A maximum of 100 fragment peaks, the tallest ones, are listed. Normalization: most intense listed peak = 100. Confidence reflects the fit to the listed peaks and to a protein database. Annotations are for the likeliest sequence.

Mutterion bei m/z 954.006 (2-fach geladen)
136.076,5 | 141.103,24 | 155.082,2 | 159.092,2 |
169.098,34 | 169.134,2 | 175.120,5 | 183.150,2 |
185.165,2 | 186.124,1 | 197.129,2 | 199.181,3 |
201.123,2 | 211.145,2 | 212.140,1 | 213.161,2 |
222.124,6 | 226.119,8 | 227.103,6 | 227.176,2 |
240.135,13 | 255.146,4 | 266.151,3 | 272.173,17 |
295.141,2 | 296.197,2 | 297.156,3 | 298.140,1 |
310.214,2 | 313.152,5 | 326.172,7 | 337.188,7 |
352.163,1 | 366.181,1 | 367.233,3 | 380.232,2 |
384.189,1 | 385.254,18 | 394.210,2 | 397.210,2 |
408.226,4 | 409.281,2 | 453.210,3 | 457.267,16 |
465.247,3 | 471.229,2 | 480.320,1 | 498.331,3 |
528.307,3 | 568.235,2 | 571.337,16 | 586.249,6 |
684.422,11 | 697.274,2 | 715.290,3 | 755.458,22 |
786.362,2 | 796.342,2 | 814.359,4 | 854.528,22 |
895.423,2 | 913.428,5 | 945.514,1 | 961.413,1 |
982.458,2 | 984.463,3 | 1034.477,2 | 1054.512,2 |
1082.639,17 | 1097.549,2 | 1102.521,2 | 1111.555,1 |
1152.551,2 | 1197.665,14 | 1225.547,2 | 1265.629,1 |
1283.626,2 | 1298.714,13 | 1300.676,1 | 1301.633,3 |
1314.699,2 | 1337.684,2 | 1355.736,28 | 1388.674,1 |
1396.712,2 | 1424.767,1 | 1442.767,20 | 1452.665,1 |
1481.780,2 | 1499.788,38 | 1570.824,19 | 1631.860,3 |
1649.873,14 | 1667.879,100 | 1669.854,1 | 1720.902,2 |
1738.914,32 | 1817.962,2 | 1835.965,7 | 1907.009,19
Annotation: y1 +R = 175.120 | y2 +P = 272.173 | y3 +L = 385.254 | y4 +W = 571.337 | y5 +L = 684.422 | y6 +A = 755.458 | y7 +V = 854.528 | y9 +EV = 1082.639 | y10 +D = 1197.665 | y11 +T = 1298.714 | y12 +G = 1355.736 | y13 +S = 1442.767 | y14 +G = 1499.788 | y15 +A = 1570.824 | y16 +P = 1667.879 | y17 +A = 1738.914 | y18 +P = 1835.965 | b2 +AP = 169.098 | b3 +A = 240.135 | b4 +P = 337.188 | b5 +A = 408.226 | b6 +G = 465.247 | b13 = 1152.551 | y2-NH3 = 255.146 | y13-H2O = 1424.767 | y14-H2O = 1481.780 | y16-H2O = 1649.873 | y17-H2O = 1720.902 | y18-H2O = 1817.962 | b3-H2O = 222.124 | a2 = 141.103 | a3 = 212.140 | a5 = 380.232 | precursor = 1907.009 | LP-CO internal = 183.150 | LP internal = 211.145 | PAG internal = 226.119 | PAP internal = 266.151 | APAG internal = 297.156 | PAGS internal = 313.152 | PAPAG internal = 394.210 | W immonium = 159.092
Peptide candidates:
  APAPAGSGTDEVVALWLPR | 99%
Bonds covered: 17 of 18
Protein match: Linear gramicidin synthase subunit B (lgrB1, A0ABY3YSQ8)
Location: 1490-1508
Precursor neutral mass: 1905.997 Da
Order not shown by the fragments: E11-V12

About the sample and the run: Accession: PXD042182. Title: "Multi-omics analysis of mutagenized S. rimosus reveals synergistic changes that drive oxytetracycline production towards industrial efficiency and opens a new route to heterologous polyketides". The sample is from Streptomyces rimosus subsp. rimosus. Experimental condition: material: cells. For digestion, trypsin was used. Instrument for these spectra: Q Exactive HF. Note that fragments of known charge are reported as if singly charged.